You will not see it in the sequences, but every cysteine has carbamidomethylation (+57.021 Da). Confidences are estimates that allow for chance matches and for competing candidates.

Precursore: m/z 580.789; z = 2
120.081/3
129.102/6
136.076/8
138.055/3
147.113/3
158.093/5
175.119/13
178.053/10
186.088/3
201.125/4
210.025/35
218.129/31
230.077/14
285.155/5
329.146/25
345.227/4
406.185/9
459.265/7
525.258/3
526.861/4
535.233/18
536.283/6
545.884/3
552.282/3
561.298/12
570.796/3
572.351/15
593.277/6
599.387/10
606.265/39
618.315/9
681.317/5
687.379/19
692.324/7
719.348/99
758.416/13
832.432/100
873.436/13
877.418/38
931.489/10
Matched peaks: 832.432 (y7) | 719.348 (y6) | 606.265 (y5) | 329.146 (b3) | 535.233 (y4) | 230.077 (b2) | 175.119 (y1) | 931.489 (y8) | 406.185 (y3) | 158.093 (y1-NH3)
Sequence: NDVILAEACR, 0.99
PTMs: only the fixed ones; Monoisotopic mass: 1159.5656 Da; Explained intensity: 53%; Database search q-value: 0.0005; Protein's organism: Chlamydomonas reinhardtii; Residues the ladder does not order: N1-D2, A8-C9

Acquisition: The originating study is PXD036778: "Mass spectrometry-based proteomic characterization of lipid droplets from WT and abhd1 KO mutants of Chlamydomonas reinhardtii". The sample was obtained from Chlamydomonas reinhardtii. Recorded for this sample: material: isolated lipid droplets; treatment: nitrogen starvation; genotype: abhd1-2 knockout. Peptides were generated by digestion with trypsin. Instrument of acquisition: Q Exactive HF.